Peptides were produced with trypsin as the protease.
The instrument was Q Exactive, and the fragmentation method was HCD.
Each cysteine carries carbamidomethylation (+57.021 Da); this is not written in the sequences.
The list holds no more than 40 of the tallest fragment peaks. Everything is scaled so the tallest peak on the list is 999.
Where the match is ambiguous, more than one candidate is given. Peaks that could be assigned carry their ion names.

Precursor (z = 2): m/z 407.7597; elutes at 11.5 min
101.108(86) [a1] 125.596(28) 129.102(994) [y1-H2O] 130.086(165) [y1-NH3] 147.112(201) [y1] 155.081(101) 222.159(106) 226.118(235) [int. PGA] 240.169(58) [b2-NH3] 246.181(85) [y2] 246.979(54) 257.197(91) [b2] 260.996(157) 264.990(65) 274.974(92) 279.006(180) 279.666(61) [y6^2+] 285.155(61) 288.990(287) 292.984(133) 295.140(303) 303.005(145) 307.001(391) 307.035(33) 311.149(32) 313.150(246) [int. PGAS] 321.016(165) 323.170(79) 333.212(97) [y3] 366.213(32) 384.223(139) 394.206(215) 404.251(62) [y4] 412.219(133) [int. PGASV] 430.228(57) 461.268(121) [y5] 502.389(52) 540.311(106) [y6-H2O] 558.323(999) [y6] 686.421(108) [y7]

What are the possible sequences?
KKPGASVK (99%)

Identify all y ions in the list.
y1, y2, y3, y4, y5, y6 and y7.

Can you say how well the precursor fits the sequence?
From the calculated m/z, 407.7609, an error of -2.9 ppm follows.